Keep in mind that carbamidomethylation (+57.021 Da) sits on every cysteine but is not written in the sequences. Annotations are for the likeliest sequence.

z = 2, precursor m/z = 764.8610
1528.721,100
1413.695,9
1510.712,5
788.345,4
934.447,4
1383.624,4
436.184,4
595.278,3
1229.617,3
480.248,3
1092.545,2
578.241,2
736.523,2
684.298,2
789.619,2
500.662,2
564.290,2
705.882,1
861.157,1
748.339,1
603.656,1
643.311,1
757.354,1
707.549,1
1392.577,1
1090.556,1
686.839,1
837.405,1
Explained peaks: 436.184 y3; 564.290 y4; 837.405 y6; 934.447 y7; 1090.556 y8; 1413.695 y10; 595.278 b4; 578.241 b4-NH3; 1528.721 p
Possible peptides:
* DWHRPCLKCEK, probability 90%
Mods: only the fixed ones
Elemental formula: C65H101N21O18S2
Calculated monoisotopic mass: 1527.7075 Da
Error: -0.0 ppm
Matched intensity: 76%
Bond coverage: 6 of 10
From protein: Cysteine-rich protein 1 (CRIP1, P50238)
Species: Homo sapiens
Precursor neutral mass: 1527.707 Da

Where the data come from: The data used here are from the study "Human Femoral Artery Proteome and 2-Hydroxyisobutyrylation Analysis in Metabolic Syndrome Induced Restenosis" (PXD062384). Biological source: Homo sapiens. Enzyme: trypsin. Instrument: timsTOF Pro. Multiply charged fragments may be listed at their singly charged m/z, since the data were charge-deconvoluted.